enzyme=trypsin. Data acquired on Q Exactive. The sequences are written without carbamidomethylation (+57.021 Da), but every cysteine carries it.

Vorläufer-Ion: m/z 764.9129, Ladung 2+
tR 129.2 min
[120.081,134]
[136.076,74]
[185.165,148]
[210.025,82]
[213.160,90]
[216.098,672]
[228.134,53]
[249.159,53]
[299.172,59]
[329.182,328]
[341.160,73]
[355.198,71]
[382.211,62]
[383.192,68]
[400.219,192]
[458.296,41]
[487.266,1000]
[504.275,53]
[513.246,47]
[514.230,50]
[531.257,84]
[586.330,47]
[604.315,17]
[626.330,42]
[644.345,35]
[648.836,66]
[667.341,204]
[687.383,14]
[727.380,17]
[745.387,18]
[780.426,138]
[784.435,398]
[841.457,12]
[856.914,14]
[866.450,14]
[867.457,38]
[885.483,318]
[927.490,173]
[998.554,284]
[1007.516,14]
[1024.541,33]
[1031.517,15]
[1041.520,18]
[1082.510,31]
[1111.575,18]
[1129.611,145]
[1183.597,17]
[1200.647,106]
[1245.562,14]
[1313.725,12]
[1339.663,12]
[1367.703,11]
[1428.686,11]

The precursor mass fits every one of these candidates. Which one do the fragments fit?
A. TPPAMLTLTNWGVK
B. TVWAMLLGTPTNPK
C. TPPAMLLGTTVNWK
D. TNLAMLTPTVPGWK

Chosen: D (TNLAMLTPTVPGWK). Totals of matched b and y ions: 0 for A, 0 for B, 0 for C and 14 for D.

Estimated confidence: near certain
Peak labels: 216.098 = b2; 228.134 = internal NL; 299.172 = internal NLA; 329.182 = b3; 341.160 = internal PGW; 355.198 = internal TVPG; 382.211 = b4-H2O; 383.192 = b4-NH3; 400.219 = b4; 487.266 = y4; 513.246 = b5-H2O; 514.230 = b5-NH3; 531.257 = b5; 586.330 = y5; 626.330 = b6-H2O; 644.345 = b6; 687.383 = y6; 727.380 = b7-H2O; 745.387 = b7; 784.435 = y7; 885.483 = y8; 1024.541 = b10-H2O; 1129.611 = y10; 1200.647 = y11; 1313.725 = y12